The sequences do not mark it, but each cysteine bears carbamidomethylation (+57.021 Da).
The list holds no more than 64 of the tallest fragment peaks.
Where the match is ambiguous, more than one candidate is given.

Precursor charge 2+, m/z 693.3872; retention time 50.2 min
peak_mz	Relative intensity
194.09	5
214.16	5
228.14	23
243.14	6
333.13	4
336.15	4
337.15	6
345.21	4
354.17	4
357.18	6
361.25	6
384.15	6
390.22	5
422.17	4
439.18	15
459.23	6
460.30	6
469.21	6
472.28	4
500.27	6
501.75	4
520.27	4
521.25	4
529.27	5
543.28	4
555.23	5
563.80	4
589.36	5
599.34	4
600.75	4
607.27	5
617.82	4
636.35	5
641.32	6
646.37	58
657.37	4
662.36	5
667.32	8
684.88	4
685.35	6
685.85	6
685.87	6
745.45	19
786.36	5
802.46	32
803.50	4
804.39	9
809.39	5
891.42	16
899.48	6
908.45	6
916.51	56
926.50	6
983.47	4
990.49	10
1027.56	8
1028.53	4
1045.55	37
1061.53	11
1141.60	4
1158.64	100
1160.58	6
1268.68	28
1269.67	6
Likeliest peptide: VQIENGVGEVTLK (0.99)
Modified residues: none
Calculated mass: 1384.7562 Da
Precursor mass error: +2.6 ppm
Intensity explained: 64%
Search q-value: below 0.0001
Protein match: Complement C3-like (LOC116064053, A0A8D0AA77)
Neutral mass: 1384.760 Da
Residues whose order the peaks leave open: V1-Q2, T11-K13
Assigned peaks: 361.25: y(3) +TLK, 460.30: y(4) +V, 589.36: y(5) +E, 646.37: y(6) +G, 745.45: y(7) +V, 802.46: y(8) +G, 916.51: y(9) +N, 1045.55: y(10) +E, 1158.64: y(11) +I, 228.14: b(2) +VQ, 641.32: b(6), 899.48: y(9)-17, 1027.56: y(10)-18, 1028.53: y(10)-17, 1141.60: y(11)-17, 1268.68: y(12)-18, 1269.67: y(12)-17, 908.45: b(9)-18, 684.88: prec-17^2, 243.14: internal-IE, 357.18: internal-IEN

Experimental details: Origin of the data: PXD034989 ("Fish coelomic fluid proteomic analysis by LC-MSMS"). Proteins were proteolysed with trypsin. The spectra were recorded on timsTOF Pro.